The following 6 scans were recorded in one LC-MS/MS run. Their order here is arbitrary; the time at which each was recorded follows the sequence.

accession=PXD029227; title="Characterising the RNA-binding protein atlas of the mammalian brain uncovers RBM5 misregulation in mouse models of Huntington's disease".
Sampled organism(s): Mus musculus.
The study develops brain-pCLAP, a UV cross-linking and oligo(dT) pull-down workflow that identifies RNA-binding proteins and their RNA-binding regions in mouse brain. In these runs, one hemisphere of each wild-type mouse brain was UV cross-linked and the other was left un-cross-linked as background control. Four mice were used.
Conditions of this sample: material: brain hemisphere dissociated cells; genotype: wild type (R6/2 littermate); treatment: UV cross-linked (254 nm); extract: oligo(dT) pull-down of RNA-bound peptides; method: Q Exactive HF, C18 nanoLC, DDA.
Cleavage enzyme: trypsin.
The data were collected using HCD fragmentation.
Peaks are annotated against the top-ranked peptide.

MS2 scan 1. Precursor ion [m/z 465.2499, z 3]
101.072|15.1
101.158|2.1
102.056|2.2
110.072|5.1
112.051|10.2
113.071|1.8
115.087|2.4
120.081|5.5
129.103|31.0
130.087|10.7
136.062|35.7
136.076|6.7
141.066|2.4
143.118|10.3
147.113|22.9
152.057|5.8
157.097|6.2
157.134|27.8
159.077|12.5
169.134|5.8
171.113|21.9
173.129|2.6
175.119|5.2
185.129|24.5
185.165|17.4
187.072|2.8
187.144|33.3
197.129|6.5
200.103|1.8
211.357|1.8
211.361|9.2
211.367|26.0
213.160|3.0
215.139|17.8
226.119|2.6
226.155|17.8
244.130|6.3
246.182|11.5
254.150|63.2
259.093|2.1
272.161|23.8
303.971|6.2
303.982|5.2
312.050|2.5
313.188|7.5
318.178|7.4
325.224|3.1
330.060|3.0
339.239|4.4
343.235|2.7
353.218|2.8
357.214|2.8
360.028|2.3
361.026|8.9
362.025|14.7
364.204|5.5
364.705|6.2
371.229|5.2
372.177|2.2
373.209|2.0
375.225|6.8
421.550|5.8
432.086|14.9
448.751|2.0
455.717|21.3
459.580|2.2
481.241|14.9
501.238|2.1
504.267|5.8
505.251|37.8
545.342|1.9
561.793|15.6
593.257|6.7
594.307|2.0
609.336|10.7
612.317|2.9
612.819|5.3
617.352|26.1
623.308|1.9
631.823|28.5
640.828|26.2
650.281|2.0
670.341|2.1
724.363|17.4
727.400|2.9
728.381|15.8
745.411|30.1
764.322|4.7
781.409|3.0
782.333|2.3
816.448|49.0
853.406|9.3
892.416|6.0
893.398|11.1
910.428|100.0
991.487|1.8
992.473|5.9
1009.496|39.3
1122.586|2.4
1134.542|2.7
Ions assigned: {"y1 +K": 147.113, "y3 +GN": 318.178, "y4 +Y": 481.241, "y5 +K": 609.336, "y6 +D": 724.363, "y7 +E": 853.406, "y8 +G": 910.428, "y8++": 455.717, "y9 +V": 1009.496, "y9++": 505.251, "y10 +L": 1122.586, "y10++": 561.793, "y11++ +T": 612.317, "y12++ +G": 640.828, "b2 +IG": 171.113, "b3 +T": 272.161, "y1-H2O": 129.103, "y1-NH3": 130.087, "y2-NH3": 244.130, "y8-H2O": 892.416, "y8-NH3": 893.398, "y9-H2O": 991.487, "y9-NH3": 992.473, "y12-H2O++": 631.823, "b3-H2O": 254.150, "a2": 143.118, "internal GT-H2O": 141.066, "internal VG": 157.097, "internal GT": 159.077, "internal LV-CO": 185.165, "internal GE": 187.072, "internal TL-CO": 187.144, "internal TL-H2O": 197.129, "internal LV": 213.160, "internal TL": 215.139, "internal GTLV": 371.229, "Imm-E": 102.056, "Imm-Y": 136.076}
Candidate: IGTLVGEDKYGNK
Reliability: 99%
Elution time: 30.4 minutes

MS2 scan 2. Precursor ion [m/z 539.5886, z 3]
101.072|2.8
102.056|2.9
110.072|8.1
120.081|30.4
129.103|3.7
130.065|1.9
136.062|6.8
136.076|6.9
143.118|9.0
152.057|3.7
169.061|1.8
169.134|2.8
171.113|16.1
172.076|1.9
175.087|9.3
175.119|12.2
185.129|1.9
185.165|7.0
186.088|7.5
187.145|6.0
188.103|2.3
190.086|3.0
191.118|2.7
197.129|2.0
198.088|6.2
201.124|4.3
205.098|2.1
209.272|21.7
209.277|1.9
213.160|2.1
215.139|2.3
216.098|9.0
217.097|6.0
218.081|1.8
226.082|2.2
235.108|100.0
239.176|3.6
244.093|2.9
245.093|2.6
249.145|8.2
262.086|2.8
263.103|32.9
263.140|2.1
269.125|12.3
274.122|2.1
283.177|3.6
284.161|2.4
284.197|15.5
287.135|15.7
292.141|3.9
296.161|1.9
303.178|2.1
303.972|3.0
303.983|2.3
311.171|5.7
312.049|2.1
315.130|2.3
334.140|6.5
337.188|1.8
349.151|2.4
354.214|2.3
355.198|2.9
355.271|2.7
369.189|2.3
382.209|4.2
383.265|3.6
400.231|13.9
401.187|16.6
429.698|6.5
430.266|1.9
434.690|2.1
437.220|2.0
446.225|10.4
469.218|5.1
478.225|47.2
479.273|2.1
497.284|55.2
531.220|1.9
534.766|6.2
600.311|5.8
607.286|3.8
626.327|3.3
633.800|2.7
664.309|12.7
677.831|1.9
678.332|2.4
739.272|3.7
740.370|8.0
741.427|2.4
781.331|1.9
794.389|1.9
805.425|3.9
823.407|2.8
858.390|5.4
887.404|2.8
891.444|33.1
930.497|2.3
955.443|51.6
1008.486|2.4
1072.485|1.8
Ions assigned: {"y1 +R": 175.119, "y5": 607.286, "y6 +G": 664.309, "y7++ +H": 401.187, "y8 +G": 858.390, "y8++": 429.698, "y9 +P": 955.443, "y9++": 478.225, "y10++ +I": 534.766, "y13++ +ANT": 677.831, "b2 +DF": 263.103, "b3 +A": 334.140, "y6-CH4SO": 600.311, "y7-CH4SO++": 369.189, "y8-CH4SO": 794.389, "y9-CH4SO": 891.444, "y9-CH4SO++": 446.225, "y9-H2O++": 469.218, "y12-NH3++": 633.800, "b2-H2O": 245.093, "b5-H2O": 531.220, "a2": 235.108, "internal AN": 186.088, "internal TI-CO": 187.145, "internal NT-CO": 188.103, "internal TI-H2O": 197.129, "internal NT-H2O": 198.088, "internal TI": 215.139, "internal NT": 216.098, "internal ANT-H2O": 269.125, "internal ANT": 287.135, "internal PGH": 292.141, "Imm-H": 110.072, "Imm-F": 120.081, "y13++ iso1": 678.332}
Candidate: DFANTIPGHGGIM[Oxidation]DR
Reliability: 99%
Probable co-eluting peptide: VALVYGQM[Oxidation]NEPPGAR, 3+, precursor 539.94. Ions: b2 171.113, b3 284.197, y3 303.178, b4 383.265, y4 400.231, y5 497.284, y6 626.327, y7 740.370, y8 887.404, y10 1072.485
Elution time: 41.7 minutes

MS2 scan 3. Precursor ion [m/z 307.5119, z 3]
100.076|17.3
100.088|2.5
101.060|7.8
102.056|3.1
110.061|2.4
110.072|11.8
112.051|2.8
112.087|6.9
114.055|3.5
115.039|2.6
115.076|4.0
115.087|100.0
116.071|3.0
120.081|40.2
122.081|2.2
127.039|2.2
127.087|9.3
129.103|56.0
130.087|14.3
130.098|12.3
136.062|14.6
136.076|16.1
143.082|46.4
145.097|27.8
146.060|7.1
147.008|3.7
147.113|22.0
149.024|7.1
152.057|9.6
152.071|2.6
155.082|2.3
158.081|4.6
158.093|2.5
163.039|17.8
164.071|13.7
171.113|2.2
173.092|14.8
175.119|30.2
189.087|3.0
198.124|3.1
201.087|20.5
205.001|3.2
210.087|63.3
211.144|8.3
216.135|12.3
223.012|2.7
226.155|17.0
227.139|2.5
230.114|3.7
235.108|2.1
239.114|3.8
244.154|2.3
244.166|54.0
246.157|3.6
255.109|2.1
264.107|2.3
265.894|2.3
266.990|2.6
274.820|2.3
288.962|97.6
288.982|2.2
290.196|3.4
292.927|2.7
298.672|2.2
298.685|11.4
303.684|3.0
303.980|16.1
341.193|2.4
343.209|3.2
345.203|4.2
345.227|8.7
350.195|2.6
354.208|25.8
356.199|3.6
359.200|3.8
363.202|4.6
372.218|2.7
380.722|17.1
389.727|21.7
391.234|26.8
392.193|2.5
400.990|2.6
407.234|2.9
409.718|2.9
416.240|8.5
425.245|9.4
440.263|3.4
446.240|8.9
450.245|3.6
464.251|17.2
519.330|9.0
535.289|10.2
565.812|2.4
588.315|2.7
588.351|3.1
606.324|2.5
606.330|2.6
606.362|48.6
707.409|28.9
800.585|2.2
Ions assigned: {"y1 +K": 147.113, "y2 +P": 244.166, "y3 +F": 391.234, "y4 +K": 519.330, "y5 +S": 606.362, "y5++": 303.684, "y6 +T": 707.409, "y6++": 354.208, "y7++ +A": 389.727, "y8++ +A": 425.245, "b2 +AA": 143.082, "y1-H2O": 129.103, "y1-NH3": 130.087, "y2-H2O": 226.155, "y2-NH3": 227.139, "y5-H2O": 588.351, "y6-H2O++": 345.203, "y7-H2O++": 380.722, "y8-H2O++": 416.240, "a2": 115.087, "internal AT-CO": 145.097, "internal AT-H2O": 155.082, "internal AT": 173.092, "internal TS": 189.087, "internal SK-H2O": 198.124, "internal SK": 216.135, "internal SKF": 363.202, "internal TSKF": 464.251, "Imm-F": 120.081}
Candidate: AAATSKFPK
Reliability: 99%
Elution time: 14.4 minutes

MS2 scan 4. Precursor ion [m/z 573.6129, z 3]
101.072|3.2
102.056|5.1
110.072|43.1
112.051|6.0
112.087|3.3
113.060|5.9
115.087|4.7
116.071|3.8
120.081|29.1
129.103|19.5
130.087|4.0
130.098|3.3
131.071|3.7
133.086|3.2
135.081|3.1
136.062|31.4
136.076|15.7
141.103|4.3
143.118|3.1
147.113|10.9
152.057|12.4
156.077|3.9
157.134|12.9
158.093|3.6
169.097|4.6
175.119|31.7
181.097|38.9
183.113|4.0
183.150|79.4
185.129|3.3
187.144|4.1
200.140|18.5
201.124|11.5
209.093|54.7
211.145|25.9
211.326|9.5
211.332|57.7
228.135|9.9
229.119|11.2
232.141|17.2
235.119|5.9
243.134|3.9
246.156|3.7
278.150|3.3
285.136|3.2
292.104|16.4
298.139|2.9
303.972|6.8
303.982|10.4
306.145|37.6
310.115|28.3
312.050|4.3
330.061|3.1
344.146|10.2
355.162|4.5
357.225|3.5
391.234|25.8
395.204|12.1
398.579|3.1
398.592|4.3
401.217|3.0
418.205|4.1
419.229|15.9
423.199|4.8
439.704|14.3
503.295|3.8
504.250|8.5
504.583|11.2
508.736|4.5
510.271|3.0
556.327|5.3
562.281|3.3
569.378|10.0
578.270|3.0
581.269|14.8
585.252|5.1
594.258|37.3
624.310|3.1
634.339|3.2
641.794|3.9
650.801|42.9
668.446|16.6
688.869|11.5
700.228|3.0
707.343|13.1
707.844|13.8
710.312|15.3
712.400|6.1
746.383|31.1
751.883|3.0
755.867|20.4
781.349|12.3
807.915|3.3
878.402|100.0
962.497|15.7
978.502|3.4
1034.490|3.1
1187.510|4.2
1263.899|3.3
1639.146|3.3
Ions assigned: {"y1 +R": 175.119, "y2 +G": 232.141, "y3++ +E": 181.097, "y4 +G": 418.205, "y5 +Y": 581.269, "y6 +E": 710.312, "y7 +A": 781.349, "y8 +P": 878.402, "y8++": 439.704, "y11 +GDH": 1187.510, "y11++": 594.258, "y12++ +L": 650.801, "y13++ +L": 707.343, "y14++ +P": 755.867, "y14+++": 504.250, "b2 +[Gln->pyro-Glu]-QP": 209.093, "b3 +P": 306.145, "b4 +L": 419.229, "y1-NH3": 158.093, "y11-H2O++": 585.252, "y12-H2O++": 641.794, "b4-H2O": 401.217, "a3": 278.150, "a4": 391.234, "internal PA-CO": 141.103, "internal PA": 169.097, "internal PL-CO": 183.150, "internal PL": 211.145, "internal HP": 235.119, "internal PAE": 298.139, "internal GDH": 310.115, "internal LGDH": 423.199, "Imm-Q": 101.072, "Imm-E": 102.056, "Imm-H": 110.072, "Imm-R-NH3": 112.087, "Imm-Y": 136.076, "y14+++ iso1": 504.583, "y13++ iso1": 707.844}
Candidate: [Gln->pyro-Glu]-QPPLLGDHPAEYGEGR
Reliability: 99%
Elution time: 53.6 minutes

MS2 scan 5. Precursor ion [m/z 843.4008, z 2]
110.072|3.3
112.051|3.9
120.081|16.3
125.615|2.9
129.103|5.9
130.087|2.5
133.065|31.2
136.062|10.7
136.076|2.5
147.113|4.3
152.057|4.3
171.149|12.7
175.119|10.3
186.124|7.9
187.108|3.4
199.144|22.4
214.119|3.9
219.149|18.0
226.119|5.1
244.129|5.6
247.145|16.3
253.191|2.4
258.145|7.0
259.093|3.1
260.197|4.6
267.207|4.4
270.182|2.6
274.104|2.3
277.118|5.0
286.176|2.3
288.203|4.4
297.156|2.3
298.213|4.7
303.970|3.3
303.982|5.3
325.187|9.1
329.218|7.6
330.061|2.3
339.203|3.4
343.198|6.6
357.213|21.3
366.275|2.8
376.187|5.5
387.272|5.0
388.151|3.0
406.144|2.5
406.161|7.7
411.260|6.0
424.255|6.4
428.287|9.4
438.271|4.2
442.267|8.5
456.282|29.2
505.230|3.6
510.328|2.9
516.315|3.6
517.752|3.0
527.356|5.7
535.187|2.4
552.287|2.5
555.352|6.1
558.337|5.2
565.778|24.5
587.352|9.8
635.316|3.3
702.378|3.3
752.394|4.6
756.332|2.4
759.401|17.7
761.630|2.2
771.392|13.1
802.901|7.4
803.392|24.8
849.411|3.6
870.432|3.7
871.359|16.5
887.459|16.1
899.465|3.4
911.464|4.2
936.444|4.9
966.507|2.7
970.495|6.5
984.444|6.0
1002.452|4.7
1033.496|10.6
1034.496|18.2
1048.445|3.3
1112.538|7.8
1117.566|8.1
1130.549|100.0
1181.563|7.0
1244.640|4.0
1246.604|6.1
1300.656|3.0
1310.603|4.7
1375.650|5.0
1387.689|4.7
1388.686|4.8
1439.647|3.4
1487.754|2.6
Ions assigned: {"y1 +R": 175.119, "y2 +L": 288.203, "y3 +V": 387.272, "y4 +E": 516.315, "y5 +A": 587.352, "y6 +D": 702.378, "y7 +G": 759.401, "y8 +Q": 887.459, "y9 +M[Oxidation]": 1034.496, "y9++": 517.752, "y10 +F": 1181.563, "y11 +E": 1310.603, "y12 +E": 1439.647, "b2 +VF": 247.145, "b3 +E": 376.187, "b4 +E": 505.230, "y8-NH3": 870.432, "y9-CH4SO": 970.495, "y10-CH4SO": 1117.566, "y11-CH4SO": 1246.604, "y12-CH4SO": 1375.650, "a2": 219.149, "internal FEE-H2O": 388.151, "internal FEE": 406.161, "Imm-F": 120.081}
Candidate: VFEEFM[Oxidation]QGDAEVLR
Reliability: 99%
Elution time: 58.6 minutes

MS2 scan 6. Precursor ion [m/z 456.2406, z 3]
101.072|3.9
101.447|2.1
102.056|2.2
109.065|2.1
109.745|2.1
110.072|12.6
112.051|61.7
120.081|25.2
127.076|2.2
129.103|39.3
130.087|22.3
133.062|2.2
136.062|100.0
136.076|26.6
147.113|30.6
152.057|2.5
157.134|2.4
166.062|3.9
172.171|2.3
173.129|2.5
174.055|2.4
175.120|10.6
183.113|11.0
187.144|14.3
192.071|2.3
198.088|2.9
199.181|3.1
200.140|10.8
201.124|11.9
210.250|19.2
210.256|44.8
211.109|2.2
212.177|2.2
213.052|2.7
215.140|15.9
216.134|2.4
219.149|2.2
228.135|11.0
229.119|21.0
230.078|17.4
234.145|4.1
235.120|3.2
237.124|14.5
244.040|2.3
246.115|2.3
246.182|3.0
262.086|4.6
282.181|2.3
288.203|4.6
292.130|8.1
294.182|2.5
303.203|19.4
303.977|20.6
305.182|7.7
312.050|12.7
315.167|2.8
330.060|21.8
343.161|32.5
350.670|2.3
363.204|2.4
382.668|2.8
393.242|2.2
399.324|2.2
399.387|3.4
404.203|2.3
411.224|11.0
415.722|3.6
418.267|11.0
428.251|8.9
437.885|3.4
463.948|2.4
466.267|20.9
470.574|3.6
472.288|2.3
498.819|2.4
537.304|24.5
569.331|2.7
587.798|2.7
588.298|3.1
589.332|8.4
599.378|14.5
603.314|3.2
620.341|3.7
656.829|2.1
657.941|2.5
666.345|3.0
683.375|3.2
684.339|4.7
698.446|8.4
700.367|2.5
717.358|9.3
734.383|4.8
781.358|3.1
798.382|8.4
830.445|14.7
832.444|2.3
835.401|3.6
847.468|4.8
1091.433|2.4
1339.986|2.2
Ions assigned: {"y1 +K": 147.113, "y2 +V": 246.182, "y3 +G": 303.203, "y4 +Y": 466.267, "y5 +A": 537.304, "y6 +M[Oxidation]": 684.339, "y7 +N": 798.382, "b2 +LD": 229.119, "b3 +N": 343.161, "b5 +LL": 569.331, "b6 +N": 683.375, "y1-H2O": 129.103, "y1-NH3": 130.087, "y6-CH4SO": 620.341, "y7-CH4SO": 734.383, "y7-NH3": 781.358, "y8-CH4SO": 847.468, "b2-H2O": 211.109, "b6-NH3": 666.345, "a2": 201.124, "a3": 315.167, "internal AYG": 292.130, "Imm-Y": 136.076}
Candidate: LDNLLNM[Oxidation]AYGVK
Reliability: 99%
Elution time: 55.8 minutes